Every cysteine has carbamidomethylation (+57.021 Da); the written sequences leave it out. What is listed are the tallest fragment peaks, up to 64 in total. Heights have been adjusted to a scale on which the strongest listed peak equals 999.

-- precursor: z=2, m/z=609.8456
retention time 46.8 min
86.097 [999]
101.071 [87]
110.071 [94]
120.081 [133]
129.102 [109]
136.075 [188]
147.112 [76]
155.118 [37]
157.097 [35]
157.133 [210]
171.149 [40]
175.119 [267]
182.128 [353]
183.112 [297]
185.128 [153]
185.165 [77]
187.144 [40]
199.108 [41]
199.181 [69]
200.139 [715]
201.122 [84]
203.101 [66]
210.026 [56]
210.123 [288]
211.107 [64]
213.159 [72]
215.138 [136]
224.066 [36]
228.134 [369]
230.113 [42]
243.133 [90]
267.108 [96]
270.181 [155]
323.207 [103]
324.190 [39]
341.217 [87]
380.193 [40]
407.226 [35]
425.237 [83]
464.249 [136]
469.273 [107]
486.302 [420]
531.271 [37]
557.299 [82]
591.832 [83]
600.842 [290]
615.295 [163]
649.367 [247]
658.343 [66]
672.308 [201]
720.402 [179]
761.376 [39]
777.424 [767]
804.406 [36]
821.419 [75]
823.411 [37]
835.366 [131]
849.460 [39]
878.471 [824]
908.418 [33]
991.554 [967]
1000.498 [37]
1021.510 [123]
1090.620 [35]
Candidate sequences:
- QVLTGAYPTLR (99%)
Modified residues: none
Backbone bonds with an ion: 8 of 10
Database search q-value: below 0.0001
From protein: dTDP-glucose 4,6-dehydratase (RAM_05125, A0A9R0NS09)
Location: 19-29
Residues whose order the peaks leave open: P8-L10
Interpreted peaks:
86.097	imm L/I
991.554	y9
878.471	y8
777.424	y7
200.139	a2
486.302	y4
228.134	b2
600.842	p-H2O++
210.123	b2-H2O
175.119	y1
649.367	y5
136.075	imm Y
720.402	y6
215.138	internal LT
469.273	y4-NH3
323.207	b3-H2O
101.071	a1
341.217	b3
425.237	b4-NH3
185.165	internal VL-CO
213.159	internal VL
211.107	b2-NH3
230.113	internal TGA
199.108	internal PT
187.144	internal LT-CO
324.190	b3-NH3
1090.620	y10

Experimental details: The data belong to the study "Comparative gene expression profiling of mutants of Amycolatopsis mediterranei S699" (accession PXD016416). The sample material stems from Amycolatopsis mediterranei S699. Sample details: material: cells. The digest was prepared with trypsin. Instrument = Q Exactive.